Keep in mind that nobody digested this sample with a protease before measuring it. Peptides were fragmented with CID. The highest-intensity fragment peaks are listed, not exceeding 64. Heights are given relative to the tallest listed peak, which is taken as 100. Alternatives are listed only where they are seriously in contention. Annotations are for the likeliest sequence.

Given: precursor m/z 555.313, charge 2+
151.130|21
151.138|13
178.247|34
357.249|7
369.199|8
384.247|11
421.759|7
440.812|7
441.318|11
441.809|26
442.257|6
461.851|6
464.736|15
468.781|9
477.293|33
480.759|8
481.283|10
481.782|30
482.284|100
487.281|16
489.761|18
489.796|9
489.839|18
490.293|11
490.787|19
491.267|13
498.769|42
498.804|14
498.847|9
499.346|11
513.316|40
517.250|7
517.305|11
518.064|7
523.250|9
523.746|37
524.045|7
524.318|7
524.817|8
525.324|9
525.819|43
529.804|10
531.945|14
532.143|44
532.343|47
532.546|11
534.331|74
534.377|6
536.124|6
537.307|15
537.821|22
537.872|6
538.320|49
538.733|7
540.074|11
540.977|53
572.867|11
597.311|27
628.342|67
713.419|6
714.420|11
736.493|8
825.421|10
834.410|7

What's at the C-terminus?
Leucine or isoleucine, written L/I.

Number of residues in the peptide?
9 residues in total.

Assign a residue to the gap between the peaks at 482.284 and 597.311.
The residue mass of aspartate (D) is 115.027, which matches the gap of 115.027.

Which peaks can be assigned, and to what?
482.284 y4+; 597.311 y5+ +D; 825.421 y7+ +ID; 491.267 y8++ +R; 513.316 b4+; 628.342 b5+ +D; 489.761 b8++ +GHR; 480.759 b8-H2O++

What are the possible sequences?
KRIDDGHRL
Probability correct: 99%
Other candidates: none in contention

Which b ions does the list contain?
b4, b5 and b8.

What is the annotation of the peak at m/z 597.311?
The peak at m/z 597.311 comes from y5+, that is, the last 5 residues (DGHRL), charge 1+.